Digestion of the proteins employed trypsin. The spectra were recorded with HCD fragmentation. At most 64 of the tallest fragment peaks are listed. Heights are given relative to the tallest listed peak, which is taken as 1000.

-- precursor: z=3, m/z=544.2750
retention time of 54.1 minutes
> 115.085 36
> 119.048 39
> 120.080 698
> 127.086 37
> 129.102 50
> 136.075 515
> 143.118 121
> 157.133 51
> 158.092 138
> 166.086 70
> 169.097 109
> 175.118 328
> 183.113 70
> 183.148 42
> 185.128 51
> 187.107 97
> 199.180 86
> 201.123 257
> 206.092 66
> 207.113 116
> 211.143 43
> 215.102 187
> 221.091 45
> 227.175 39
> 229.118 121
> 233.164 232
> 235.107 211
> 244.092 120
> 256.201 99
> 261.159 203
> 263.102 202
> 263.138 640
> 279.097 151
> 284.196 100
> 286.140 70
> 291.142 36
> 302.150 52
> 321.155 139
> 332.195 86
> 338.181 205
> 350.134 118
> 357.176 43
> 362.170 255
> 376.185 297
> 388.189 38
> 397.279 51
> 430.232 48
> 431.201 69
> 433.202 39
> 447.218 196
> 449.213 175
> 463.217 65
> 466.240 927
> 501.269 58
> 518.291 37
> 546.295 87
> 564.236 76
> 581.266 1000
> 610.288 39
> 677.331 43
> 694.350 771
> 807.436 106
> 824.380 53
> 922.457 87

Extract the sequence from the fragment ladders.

For the precursor at m/z 544.2750 in charge state 3+, the neutral mass is 1629.803 Da.

For the y series, read from the C-terminus and start from water plus a proton (19.018):
y1 175.118: +156.100 = R
y2 338.181: +163.063 = Y
y3 466.240: +128.059 = Q
y4 581.266: +115.026 = D
y5 694.350: +113.084 = L/I
y6 807.436: +113.086 = L/I
y7 922.457: +115.021 = D
Step from the last y ion to MH+: 708.35 = a gap (residues unknown)

In the b series, reading runs from the N-terminus and begins at a proton (1.007):
b2 215.102: +214.095 = perhaps D + V (order unknown)
b3 362.170: +147.068 = F
b5 546.295: +184.125 = perhaps A + L/I (order unknown)
b7 824.380: +278.085 = perhaps D + Y, or M + M(+15.99) (order unknown)

The complement of y 922.457 lies 163.07 from b 546.295: Y

Reading, N- to C-terminus: {214.095}F{184.125}YDLLDQYR (unresolved stretches are given as masses). L stands for leucine or isoleucine, which have the same mass.

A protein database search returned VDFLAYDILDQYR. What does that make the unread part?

VD accounts for the 214.095 gap (calc. 214.095).
LA accounts for the 184.125 gap (calc. 184.121).
Total: 1629.804 Da calculated, 1629.803 Da from the precursor.

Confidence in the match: high
Fragment annotation: 120.08 [immonium F], 136.08 [immonium Y], 157.13 [int LA-CO], 158.09 [y1-NH3], 175.12 [y1], 185.13 [int LA], 187.11 [a2], 199.18 [int IL-CO], 201.12 [int DI-CO], 207.11 [int AY-CO], 215.10 [b2], 227.18 [int IL], 229.12 [int DI], 233.16 [int FL-CO], 235.11 [int AY], 244.09 [int DQ], 261.16 [int FL], 263.10 [int DF], 279.10 [int YD], 321.16 [y2-NH3], 332.20 [int FLA], 338.18 [y2], 350.13 [int AYD], 357.18 [int LDQ], 362.17 [b3], 376.19 [int DFL], 449.21 [y3-NH3], 463.22 [int LAYD], 466.24 [y3], 546.30 [b5], 564.24 [y4-NH3], 581.27 [y4], 694.35 [y5], 807.44 [y6], 824.38 [b7], 922.46 [y7]